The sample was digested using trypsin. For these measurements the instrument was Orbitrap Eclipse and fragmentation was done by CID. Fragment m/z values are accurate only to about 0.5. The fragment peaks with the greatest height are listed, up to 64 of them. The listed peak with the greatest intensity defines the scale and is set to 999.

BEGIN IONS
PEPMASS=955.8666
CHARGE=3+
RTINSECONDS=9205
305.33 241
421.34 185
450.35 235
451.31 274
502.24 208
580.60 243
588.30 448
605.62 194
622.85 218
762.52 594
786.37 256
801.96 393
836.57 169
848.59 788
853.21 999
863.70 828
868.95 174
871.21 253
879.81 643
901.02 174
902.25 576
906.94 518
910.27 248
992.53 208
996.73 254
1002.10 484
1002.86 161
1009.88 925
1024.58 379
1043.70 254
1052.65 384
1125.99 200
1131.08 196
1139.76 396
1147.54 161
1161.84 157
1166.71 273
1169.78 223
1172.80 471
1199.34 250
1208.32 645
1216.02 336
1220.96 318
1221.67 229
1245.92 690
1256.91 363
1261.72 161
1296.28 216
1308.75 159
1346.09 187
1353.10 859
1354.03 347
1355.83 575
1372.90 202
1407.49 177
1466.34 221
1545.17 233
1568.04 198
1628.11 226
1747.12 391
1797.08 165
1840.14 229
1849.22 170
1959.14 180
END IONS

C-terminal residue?
K, lysine.

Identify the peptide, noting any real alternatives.
(+304.21)-APDLFPTDFK(+304.21)FDTPVDK(+304.21)
Match confidence: secure
Other candidates: none

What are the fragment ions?
853.21: y9++
1009.88: y12++
863.70: y5
848.59: b5
1245.92: y16++
1208.32: b16++
762.52: y4
1002.10: b12++
588.30: b3
1139.76: y14++
1052.65: b13++
451.31: y1
1043.70: b13-H2O++
871.21: b10++
1199.34: b16-H2O++
1308.75: b9
1161.84: b8

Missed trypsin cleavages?
The sequence shows 1: after K10.

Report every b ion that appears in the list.
b3, b5, b8, b9, b10, b12, b13 and b16.

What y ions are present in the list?
y1, y4, y5, y9, y12, y14 and y16.

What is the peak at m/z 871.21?
m/z 871.21 = b10++; the first 10 residues (APDLFPTDFK), charge 2+.